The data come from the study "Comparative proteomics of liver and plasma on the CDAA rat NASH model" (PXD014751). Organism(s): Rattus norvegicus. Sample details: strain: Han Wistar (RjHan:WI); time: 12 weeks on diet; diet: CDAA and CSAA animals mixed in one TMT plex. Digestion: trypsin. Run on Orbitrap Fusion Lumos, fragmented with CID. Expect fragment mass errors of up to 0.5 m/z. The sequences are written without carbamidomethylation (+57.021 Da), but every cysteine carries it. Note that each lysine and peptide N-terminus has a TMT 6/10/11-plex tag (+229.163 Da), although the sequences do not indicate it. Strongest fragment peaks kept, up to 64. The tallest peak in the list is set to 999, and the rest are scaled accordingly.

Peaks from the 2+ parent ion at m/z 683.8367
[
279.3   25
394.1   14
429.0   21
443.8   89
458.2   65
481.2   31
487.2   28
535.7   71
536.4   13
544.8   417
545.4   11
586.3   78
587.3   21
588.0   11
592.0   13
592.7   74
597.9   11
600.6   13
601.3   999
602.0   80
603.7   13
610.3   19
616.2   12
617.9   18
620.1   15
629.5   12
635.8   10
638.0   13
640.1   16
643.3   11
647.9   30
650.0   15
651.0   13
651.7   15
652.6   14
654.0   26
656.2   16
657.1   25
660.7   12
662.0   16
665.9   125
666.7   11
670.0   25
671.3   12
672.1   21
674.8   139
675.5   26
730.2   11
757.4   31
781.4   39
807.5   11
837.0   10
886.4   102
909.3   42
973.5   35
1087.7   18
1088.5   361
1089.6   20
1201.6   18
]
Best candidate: EVQGNESDLF, 99%
Molecular formula: C56[13C]4H92N13[15N]O22 | Monoisotopic mass: 1365.6615 Da | Share of listed intensity explained: 29% | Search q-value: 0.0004 | Protein match: Macrophage-capping protein (Capg, Q6AYC4) | Protein's organism: Rattus norvegicus | Precursor neutral mass: 1365.659 Da | Specificity: one end was not made by the enzyme
Peak assignments:
m/z 1088.5: b8
m/z 674.8: precursor-18^2
m/z 886.4: b6
m/z 586.3: b3
m/z 458.2: b2
m/z 909.3: y8
m/z 781.4: y7
m/z 973.5: b7
m/z 481.2: y4
m/z 757.4: b5
m/z 279.3: y2
m/z 587.3: b3+i
m/z 1089.6: b8+i